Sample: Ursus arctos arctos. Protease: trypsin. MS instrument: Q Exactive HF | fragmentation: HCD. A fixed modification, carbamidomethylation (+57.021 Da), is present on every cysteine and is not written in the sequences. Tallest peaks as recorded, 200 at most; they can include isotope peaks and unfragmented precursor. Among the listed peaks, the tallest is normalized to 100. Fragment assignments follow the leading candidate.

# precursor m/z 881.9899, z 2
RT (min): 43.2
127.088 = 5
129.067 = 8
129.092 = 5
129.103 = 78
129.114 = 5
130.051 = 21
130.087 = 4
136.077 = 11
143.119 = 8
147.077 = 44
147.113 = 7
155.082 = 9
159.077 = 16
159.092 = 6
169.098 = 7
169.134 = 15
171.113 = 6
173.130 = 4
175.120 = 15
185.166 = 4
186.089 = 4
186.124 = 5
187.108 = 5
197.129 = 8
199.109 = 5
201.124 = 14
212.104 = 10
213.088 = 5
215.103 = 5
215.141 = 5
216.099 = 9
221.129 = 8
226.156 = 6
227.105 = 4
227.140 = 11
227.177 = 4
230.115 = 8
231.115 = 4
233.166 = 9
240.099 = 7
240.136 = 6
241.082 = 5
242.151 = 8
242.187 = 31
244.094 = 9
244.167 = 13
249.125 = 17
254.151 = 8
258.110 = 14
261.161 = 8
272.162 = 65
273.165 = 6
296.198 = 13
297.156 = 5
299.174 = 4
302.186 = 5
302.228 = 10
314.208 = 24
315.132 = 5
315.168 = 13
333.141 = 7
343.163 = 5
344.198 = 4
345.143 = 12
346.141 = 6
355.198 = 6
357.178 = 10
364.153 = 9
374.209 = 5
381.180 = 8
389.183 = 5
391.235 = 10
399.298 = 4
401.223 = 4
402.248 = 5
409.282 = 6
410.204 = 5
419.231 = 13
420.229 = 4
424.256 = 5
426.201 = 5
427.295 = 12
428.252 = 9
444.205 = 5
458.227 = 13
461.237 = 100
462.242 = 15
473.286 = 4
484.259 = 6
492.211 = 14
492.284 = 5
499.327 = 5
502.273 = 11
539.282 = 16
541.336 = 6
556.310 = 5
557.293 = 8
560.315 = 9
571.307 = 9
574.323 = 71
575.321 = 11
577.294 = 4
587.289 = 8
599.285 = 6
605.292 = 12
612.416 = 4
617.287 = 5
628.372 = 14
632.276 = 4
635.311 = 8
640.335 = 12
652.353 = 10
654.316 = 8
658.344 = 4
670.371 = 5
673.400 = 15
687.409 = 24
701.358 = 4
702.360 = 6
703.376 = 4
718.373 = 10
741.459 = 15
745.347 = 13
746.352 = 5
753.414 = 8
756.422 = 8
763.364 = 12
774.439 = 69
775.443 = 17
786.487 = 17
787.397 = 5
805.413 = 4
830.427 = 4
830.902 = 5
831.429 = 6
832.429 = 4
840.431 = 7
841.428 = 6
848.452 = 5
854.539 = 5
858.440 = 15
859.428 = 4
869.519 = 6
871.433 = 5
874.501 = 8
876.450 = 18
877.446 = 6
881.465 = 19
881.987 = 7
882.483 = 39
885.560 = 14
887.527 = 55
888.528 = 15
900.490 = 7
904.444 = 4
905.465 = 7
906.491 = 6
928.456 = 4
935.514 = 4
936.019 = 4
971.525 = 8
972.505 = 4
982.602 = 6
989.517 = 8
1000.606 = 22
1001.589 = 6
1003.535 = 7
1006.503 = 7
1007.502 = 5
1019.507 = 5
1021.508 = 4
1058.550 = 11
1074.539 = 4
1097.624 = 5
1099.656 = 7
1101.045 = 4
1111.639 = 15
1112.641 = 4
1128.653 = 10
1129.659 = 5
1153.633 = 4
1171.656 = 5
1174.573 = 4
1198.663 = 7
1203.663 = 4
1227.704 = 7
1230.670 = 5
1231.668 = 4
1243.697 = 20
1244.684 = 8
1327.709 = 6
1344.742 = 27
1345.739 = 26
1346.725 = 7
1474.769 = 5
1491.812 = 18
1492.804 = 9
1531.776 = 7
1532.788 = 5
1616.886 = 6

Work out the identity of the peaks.
147.077 y1 +Q, 333.141 y3 +GE, 461.237 y4 +K, 574.323 y5 +L, 687.409 y6 +I, 774.439 y7 +S, 887.527 y8 +L, 1000.606 y9 +L, 1243.697 y11 +DQ, 1344.742 y12 +T, 1491.812 y13 +F, 159.077 b2 +TG, 272.162 b3 +I, 419.231 b4 +F, 635.311 b6 +TD, 763.364 b7 +Q, 876.450 b8 +L, 1616.886 b15, 129.067 y1-H2O, 130.051 y1-NH3, 258.110 y2-H2O, 315.132 y3-H2O, 556.310 y5-H2O, 557.293 y5-NH3, 756.422 y7-H2O, 869.519 y8-H2O, 982.602 y9-H2O, 1111.639 y10-NH3, 1327.709 y12-NH3, 254.151 b3-H2O, 401.223 b4-H2O, 502.273 b5-H2O, 858.440 b8-H2O, 859.428 b8-NH3, 971.525 b9-H2O, 972.505 b9-NH3, 1058.550 b10-H2O, 244.167 a3, 391.235 a4, 848.452 a8, 881.987 prec^2, 143.119 GI-CO internal, 171.113 GI internal, 173.130 LS-CO internal, 186.124 KG internal, 201.124 LS internal, 216.099 DQ-CO internal, 221.129 FT-CO internal, 227.177 LL internal, 231.115 FT-H2O internal, 233.166 IF-CO internal, 242.151 QL internal, 242.187 LK internal, 244.094 DQ internal, 249.125 FT internal, 261.161 IF internal, 296.198 LLS-H2O internal, 297.156 KGE-H2O internal, 314.208 LLS internal, 315.168 KGE internal, 345.143 TDQ internal, 346.141 FTD-H2O internal, 357.178 DQL internal, 364.153 FTD internal, 427.295 LLSI internal, 428.252 LKGE internal, 458.227 TDQL internal, 492.211 FTDQ internal, 273.165 b3 M+1, 462.242 y4 M+1, 575.321 y5 M+1, 775.443 y7 M+1, 877.446 b8 M+1, 888.528 y8 M+1, 1112.641 y10-NH3 M+1, 1345.739 y12 M+1, 1492.804 y13 M+1

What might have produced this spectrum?
TGIFTDQLLSILKGEQ
Est. probability: 99%